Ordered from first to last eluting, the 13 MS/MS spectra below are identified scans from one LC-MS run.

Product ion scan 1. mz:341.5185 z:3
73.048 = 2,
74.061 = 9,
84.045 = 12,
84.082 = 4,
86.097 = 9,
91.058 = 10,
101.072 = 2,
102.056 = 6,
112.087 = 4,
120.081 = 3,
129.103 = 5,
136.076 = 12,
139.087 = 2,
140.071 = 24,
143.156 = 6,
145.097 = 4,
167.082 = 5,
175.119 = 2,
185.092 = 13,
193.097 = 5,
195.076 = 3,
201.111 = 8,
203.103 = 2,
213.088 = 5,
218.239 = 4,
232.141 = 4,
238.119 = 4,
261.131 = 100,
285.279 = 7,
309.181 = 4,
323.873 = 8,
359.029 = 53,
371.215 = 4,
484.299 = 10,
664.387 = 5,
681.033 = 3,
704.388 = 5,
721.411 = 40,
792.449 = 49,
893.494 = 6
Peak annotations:
- T immonium, 74.061
- E-H2O immonium, 84.045
- L/I immonium, 86.097
- a1, 102.056
- R-NH3 immonium, 112.087
- Y immonium, 136.076
- y1, 175.119
- a2, 203.103
- b2-H2O, 213.088
- y2, 232.141
- y3-NH3, 371.215
- y4-NH3, 484.299
- y5, 664.387
- y6-NH3, 704.388
- y6, 721.411
- y7, 792.449
- y8, 893.494
Top candidate: ETAGYLRGR (confident)
Cleavages seen: 6 of 8; Observed mass: 1021.534 Da; Order not fixed by the main ion series: Y5-R7

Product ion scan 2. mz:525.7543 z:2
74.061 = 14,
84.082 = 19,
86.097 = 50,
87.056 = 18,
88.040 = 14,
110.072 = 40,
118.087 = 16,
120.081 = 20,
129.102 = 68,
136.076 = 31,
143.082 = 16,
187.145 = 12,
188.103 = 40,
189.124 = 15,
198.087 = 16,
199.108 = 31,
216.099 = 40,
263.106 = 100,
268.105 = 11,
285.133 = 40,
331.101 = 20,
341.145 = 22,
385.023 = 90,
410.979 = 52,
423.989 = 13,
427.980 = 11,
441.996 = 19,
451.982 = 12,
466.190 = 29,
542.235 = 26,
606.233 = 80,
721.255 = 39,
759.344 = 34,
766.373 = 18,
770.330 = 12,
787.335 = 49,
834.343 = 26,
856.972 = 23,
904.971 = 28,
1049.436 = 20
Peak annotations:
- K-NH3 immonium, 84.082
- N immonium, 87.056
- D immonium, 88.040
- H immonium, 110.072
- y1, 118.087
- F immonium, 120.081
- Y immonium, 136.076
- y2, 189.124
- b2, 285.133
- y7, 766.373
Top candidate: FHDKYGNAV (probable)
Cleavages seen: 3 of 8; Observed mass: 1049.494 Da; Order not fixed by the main ion series: F1-H2, D3-N7

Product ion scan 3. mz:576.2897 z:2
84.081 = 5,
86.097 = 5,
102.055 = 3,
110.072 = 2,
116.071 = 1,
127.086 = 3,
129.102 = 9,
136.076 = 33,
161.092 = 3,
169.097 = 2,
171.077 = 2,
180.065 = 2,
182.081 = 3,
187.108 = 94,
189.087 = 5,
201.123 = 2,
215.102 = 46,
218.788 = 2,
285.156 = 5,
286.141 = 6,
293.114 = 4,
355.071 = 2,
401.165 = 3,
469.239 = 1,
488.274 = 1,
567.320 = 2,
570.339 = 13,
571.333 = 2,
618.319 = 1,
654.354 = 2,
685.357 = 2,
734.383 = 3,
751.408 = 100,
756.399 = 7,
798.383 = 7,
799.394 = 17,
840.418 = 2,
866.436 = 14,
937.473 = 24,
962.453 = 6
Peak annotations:
- K-NH3 immonium, 84.081
- Y immonium, 136.076
- y1, 182.081
- a2, 187.108
- b2, 215.102
- b3, 286.141
- b4, 401.165
- y8++, 469.239
- y4, 567.320
- internal PSRTK, 570.339
- y5, 654.354
- y6-NH3, 734.383
- y6, 751.408
- y7, 866.436
- y8, 937.473
Top candidate: DVADPSRTKY (confident)
Cleavages seen: 6 of 9; Observed mass: 1150.565 Da; Order not fixed by the main ion series: D1-V2, R7-K9

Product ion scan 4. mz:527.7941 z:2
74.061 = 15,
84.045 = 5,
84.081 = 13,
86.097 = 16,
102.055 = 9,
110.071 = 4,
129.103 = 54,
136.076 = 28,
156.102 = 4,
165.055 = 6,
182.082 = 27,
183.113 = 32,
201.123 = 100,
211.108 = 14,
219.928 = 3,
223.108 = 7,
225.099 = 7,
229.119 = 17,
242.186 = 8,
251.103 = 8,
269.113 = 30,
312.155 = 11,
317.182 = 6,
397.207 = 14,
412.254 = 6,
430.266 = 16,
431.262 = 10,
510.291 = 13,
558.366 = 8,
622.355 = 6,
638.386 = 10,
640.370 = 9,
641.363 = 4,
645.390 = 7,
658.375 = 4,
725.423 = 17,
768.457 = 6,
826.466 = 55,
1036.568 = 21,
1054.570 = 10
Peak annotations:
- T immonium, 74.061
- E-H2O immonium, 84.045
- K-NH3 immonium, 84.081
- L/I immonium, 86.097
- a1, 102.055
- Y immonium, 136.076
- y1, 182.082
- a2, 201.123
- b2-H2O, 211.108
- b2, 229.119
- internal KL, 242.186
- y2-H2O, 251.103
- y2, 269.113
- b3-H2O, 312.155
- internal TSK, 317.182
- y3, 397.207
- internal TSKL, 430.266
- y4, 510.291
- y5, 638.386
- b6-H2O, 640.370
- b6, 658.375
- y6, 725.423
- b7-H2O, 768.457
- y7, 826.466
- precursor, 1054.570
Top candidate: EVTSKLKSY (confident)
Cleavages seen: 7 of 8; Observed mass: 1053.574 Da; Order not fixed by the main ion series: E1-V2

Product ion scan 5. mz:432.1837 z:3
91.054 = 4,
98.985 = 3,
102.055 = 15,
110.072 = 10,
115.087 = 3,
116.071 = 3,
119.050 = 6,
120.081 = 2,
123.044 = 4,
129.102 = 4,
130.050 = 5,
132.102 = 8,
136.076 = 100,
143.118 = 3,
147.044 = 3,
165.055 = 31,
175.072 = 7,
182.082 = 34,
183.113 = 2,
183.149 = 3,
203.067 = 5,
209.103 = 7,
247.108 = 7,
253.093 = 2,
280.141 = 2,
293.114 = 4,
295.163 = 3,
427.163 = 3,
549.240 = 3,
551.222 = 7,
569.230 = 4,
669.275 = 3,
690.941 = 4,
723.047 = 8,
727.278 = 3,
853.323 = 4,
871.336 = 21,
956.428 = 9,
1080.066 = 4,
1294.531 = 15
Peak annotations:
- E immonium, 102.055
- H immonium, 110.072
- Y immonium, 136.076
- a2, 175.072
- y1, 182.082
- b2, 203.067
- y2-H2O, 293.114
- b8-H2O++, 427.163
- b6, 727.278
- b8-H2O, 853.323
- b8, 871.336
- precursor, 1294.531
Top candidate: DSYSHHSGLEY (probable)
Cleavages seen: 4 of 10; Observed mass: 1293.529 Da; Order not fixed by the main ion series: D1-S2, Y3-H6, S7-G8, L9-E10

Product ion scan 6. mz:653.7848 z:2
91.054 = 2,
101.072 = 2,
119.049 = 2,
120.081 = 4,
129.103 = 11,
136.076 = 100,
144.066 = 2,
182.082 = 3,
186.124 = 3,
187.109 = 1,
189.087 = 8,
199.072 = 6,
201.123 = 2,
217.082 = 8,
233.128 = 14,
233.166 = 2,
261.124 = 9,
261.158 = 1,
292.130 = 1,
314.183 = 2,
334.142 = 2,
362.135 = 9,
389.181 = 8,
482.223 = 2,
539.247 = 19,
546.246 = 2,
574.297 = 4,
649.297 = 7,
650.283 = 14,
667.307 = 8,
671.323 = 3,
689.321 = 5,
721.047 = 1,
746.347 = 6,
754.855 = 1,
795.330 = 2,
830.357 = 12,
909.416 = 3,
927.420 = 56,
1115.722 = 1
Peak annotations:
- Q immonium, 101.072
- Y immonium, 136.076
- y1, 182.082
- internal GK, 186.124
- a2, 189.087
- b2-H2O, 199.072
- b2, 217.082
- y5-H2O++, 261.124
- internal YQ, 292.130
- internal QGK, 314.183
- b3-H2O, 362.135
- internal PYQ, 389.181
- y4, 482.223
- y5, 539.247
- internal PYQGK, 574.297
- y6-H2O, 649.297
- y6-NH3, 650.283
- y6, 667.307
- internal PYQGKD, 689.321
- y8-H2O, 909.416
- y8, 927.420
Top candidate: DTYPYQGKDGY (confident)
Cleavages seen: 6 of 10; Observed mass: 1305.555 Da; Order not fixed by the main ion series: D1-T2, P4-Y5, K8-G10

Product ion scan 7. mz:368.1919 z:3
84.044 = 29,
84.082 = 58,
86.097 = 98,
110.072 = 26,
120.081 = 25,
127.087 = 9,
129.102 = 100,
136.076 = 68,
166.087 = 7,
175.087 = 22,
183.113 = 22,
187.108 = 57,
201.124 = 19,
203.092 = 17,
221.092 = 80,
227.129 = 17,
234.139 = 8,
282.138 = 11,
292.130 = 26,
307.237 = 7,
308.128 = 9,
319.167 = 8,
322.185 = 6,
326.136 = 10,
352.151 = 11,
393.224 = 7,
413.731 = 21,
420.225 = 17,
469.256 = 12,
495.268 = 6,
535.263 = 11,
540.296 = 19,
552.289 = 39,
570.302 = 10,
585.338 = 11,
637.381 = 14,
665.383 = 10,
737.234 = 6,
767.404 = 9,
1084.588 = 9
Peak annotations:
- H immonium, 110.072
- F immonium, 120.081
- y1, 166.087
- b5++, 282.138
- y2, 322.185
- y3, 469.256
- y4, 540.296
Top candidate: HRGPDAFRF (probable)
Cleavages seen: 4 of 8; Observed mass: 1101.554 Da; Order not fixed by the main ion series: H1-D5

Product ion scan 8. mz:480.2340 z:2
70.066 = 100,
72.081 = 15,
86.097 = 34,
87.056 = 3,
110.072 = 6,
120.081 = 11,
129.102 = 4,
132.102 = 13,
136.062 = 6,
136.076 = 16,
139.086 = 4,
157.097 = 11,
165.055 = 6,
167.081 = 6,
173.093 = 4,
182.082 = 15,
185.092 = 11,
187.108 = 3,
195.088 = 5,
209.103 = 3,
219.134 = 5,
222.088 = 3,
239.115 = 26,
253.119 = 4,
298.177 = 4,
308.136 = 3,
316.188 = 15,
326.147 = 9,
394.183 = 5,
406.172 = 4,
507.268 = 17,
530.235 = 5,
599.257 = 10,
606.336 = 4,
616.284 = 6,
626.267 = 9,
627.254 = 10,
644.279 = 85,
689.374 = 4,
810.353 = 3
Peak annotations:
- P immonium, 70.066
- L/I immonium, 86.097
- N immonium, 87.056
- H immonium, 110.072
- F immonium, 120.081
- y1, 132.102
- internal PS-CO, 157.097
- internal PS-H2O, 167.081
- internal PS, 185.092
- y2, 219.134
- b2, 239.115
- y3-H2O, 298.177
- b3-H2O, 308.136
- y3, 316.188
- b3, 326.147
- b8-NH3++, 406.172
- b5, 530.235
- a6, 616.284
- b6-H2O, 626.267
- b6-NH3, 627.254
- b6, 644.279
- b8-H2O, 810.353
Top candidate: THSFGNPSI (confident)
Cleavages seen: 6 of 8; Observed mass: 958.453 Da; Order not fixed by the main ion series: T1-H2, F4-G5

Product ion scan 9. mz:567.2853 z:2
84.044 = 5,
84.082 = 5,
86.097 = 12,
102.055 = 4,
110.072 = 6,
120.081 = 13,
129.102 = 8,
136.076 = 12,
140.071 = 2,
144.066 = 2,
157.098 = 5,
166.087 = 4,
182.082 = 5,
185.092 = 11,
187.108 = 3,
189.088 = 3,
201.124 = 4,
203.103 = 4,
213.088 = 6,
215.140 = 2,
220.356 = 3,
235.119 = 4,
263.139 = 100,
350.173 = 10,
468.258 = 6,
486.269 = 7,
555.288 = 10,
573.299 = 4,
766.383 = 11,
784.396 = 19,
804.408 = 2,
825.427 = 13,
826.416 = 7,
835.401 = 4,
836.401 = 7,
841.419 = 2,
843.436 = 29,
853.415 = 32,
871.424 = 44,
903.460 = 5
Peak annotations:
- E-H2O immonium, 84.044
- a1, 102.055
- F immonium, 120.081
- internal SP-CO, 157.098
- y1, 166.087
- internal SP, 185.092
- internal TV, 201.124
- a2, 203.103
- b2-H2O, 213.088
- y2, 263.139
- y3, 350.173
- b4-H2O, 468.258
- b4, 486.269
- b5-H2O, 555.288
- b5, 573.299
- b7-H2O, 766.383
- b7, 784.396
- y7, 804.408
- a8, 843.436
- b8-H2O, 853.415
- b8, 871.424
- y8, 903.460
Top candidate: ETVRSPNSPF (confident)
Cleavages seen: 7 of 9; Observed mass: 1132.556 Da; Order not fixed by the main ion series: E1-T2, P6-N7

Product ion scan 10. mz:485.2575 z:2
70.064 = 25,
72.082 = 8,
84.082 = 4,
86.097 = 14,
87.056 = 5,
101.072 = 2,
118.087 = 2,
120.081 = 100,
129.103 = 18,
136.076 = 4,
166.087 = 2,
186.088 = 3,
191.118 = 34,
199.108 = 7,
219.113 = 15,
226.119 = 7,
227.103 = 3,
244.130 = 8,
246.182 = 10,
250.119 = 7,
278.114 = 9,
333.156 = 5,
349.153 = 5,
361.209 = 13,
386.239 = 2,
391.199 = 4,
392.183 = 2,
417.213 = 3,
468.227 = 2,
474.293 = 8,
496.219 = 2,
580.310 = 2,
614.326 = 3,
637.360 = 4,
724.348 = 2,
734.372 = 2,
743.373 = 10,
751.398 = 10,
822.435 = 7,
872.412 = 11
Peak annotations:
- V immonium, 72.082
- K-NH3 immonium, 84.082
- L/I immonium, 86.097
- N immonium, 87.056
- y1, 118.087
- F immonium, 120.081
- Y immonium, 136.076
- internal AN, 186.088
- a2, 191.118
- b2, 219.113
- internal DK, 244.130
- y2, 246.182
- internal NY-CO, 250.119
- internal NY, 278.114
- b3, 333.156
- internal ANY, 349.153
- y3, 361.209
- internal NYI, 391.199
- internal YID, 392.183
- a4, 468.227
- y4, 474.293
- b4, 496.219
- y5, 637.360
- y6-NH3, 734.372
- y6, 751.398
- y7, 822.435
Top candidate: FANYIDKV (confident)
Cleavages seen: 7 of 7; Observed mass: 968.500 Da; Order not fixed by the main ion series: none

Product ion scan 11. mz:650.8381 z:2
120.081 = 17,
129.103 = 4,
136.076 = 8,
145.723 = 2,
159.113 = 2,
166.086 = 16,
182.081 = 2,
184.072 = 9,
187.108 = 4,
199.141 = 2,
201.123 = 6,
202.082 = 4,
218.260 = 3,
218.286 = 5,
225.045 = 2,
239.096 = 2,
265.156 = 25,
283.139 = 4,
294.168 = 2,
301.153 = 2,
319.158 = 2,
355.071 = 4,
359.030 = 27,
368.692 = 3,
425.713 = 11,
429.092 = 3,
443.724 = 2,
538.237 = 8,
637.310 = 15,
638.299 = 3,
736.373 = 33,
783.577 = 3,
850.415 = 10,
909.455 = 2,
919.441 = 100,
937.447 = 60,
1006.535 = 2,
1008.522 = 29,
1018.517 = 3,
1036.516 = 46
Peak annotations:
- F immonium, 120.081
- internal SV-CO, 159.113
- y1, 166.086
- internal NS-H2O, 184.072
- internal SV, 187.108
- internal NS, 202.082
- y2, 265.156
- internal VNS-H2O, 283.139
- b2, 294.168
- internal VNS, 301.153
- b5++, 319.158
- b6++, 368.692
- b7++, 425.713
- b4, 538.237
- b5, 637.310
- b6, 736.373
- b7, 850.415
- a8, 909.455
- b8-H2O, 919.441
- b8, 937.447
- a9, 1008.522
- b9-H2O, 1018.517
- b9, 1036.516
Top candidate: RHEDVVNSVVF (confident)
Cleavages seen: 8 of 10; Observed mass: 1299.662 Da; Order not fixed by the main ion series: R1-H2, E3-D4

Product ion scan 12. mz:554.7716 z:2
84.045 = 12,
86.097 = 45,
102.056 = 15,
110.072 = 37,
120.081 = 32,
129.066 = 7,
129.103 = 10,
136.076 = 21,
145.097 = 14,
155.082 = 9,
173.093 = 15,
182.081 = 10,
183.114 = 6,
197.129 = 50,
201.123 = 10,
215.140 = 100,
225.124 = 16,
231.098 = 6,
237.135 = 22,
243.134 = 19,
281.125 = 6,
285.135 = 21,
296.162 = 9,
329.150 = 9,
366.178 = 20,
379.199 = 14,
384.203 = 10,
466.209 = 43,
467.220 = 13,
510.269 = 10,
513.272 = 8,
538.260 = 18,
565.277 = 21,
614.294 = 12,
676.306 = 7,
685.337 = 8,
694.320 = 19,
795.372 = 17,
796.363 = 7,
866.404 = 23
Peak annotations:
- E-H2O immonium, 84.045
- L/I immonium, 86.097
- a1, 102.056
- H immonium, 110.072
- F immonium, 120.081
- Y immonium, 136.076
- internal AT-CO, 145.097
- internal AT-H2O, 155.082
- internal AT, 173.093
- y1, 182.081
- a2, 215.140
- b2-H2O, 225.124
- internal TE, 231.098
- internal VH, 237.135
- b2, 243.134
- internal HF, 285.135
- b3-H2O, 296.162
- y2, 329.150
- internal EVH, 366.178
- internal VHF, 384.203
- y3, 466.209
- y4, 565.277
- y5-H2O, 676.306
- y5, 694.320
- y6, 795.372
- y7, 866.404
Top candidate: ELATEVHFY (confident)
Cleavages seen: 7 of 8; Observed mass: 1107.529 Da; Order not fixed by the main ion series: E1-L2

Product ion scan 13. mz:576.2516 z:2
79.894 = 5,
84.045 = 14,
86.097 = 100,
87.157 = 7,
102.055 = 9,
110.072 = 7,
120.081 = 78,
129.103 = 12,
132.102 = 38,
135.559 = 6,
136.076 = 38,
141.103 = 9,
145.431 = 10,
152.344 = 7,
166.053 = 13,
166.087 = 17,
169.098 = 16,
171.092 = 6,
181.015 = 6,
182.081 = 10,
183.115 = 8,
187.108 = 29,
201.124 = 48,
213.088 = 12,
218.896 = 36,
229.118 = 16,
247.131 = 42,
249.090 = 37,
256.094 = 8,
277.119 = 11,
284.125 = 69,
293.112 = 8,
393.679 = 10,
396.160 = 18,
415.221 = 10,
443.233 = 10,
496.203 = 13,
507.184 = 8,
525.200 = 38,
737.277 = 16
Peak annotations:
- E-H2O immonium, 84.045
- L/I immonium, 86.097
- E immonium, 102.055
- F immonium, 120.081
- y1, 132.102
- internal PA-CO, 141.103
- internal PA, 169.098
- internal PD, 213.088
- y2-H2O, 229.118
- y2, 247.131
- b2, 249.090
- internal FE, 277.119
- internal DPA, 284.125
- b3, 396.160
- y4, 415.221
- internal PDPAD, 496.203
- b4-H2O, 507.184
- b4, 525.200
- b6, 737.277
Top candidate: M[Oxidation]TFEPDPADL (confident)
Cleavages seen: 6 of 9; Observed mass: 1150.489 Da; Order not fixed by the main ion series: M1-T2, P5-D6, P7-A8

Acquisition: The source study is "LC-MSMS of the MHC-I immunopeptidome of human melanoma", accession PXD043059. This one is from Homo sapiens. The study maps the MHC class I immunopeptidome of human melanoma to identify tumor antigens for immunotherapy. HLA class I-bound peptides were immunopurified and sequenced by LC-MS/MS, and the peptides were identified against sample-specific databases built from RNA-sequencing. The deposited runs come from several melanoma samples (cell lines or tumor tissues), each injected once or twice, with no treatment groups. These peptides were analyzed without prior protease digestion. Source instrument: orbitrap.